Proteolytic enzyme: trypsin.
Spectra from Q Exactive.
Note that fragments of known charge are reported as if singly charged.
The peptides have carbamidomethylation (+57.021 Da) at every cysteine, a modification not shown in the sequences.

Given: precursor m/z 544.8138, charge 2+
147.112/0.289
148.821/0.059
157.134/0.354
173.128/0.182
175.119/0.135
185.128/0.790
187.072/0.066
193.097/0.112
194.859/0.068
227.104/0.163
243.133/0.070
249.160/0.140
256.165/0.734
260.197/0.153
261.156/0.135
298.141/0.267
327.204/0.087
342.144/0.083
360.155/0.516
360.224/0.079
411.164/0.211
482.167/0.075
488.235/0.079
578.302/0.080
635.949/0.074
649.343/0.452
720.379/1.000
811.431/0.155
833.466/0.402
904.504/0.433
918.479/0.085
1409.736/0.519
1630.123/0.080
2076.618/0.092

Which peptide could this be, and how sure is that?
1) LAALAAFNAAR: 0.99

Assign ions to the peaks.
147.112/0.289 unknown
148.821/0.059 unknown
157.134/0.354 a2
173.128/0.182 unknown
175.119/0.135 y1
185.128/0.790 b2
187.072/0.066 unknown
193.097/0.112 unknown
194.859/0.068 unknown
227.104/0.163 unknown
243.133/0.070 unknown
249.160/0.140 unknown
256.165/0.734 b3
260.197/0.153 unknown
261.156/0.135 unknown
298.141/0.267 unknown
327.204/0.087 AALA internal
342.144/0.083 unknown
360.155/0.516 unknown
360.224/0.079 unknown
411.164/0.211 unknown
482.167/0.075 unknown
488.235/0.079 unknown
578.302/0.080 y5
635.949/0.074 unknown
649.343/0.452 y6
720.379/1.000 y7
811.431/0.155 unknown
833.466/0.402 y8
904.504/0.433 y9
918.479/0.085 unknown
1409.736/0.519 unknown
1630.123/0.080 unknown
2076.618/0.092 unknown

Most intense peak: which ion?
That's y7 at m/z 720.379, in other words the last 7 residues (AAFNAAR), charge 1+.

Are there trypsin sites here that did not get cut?
Missed cleavages: none.

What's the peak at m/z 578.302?
The signal at m/z 578.302 is annotated y5: the last 5 residues (FNAAR), charge 1+.

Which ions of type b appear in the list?
b2 and b3.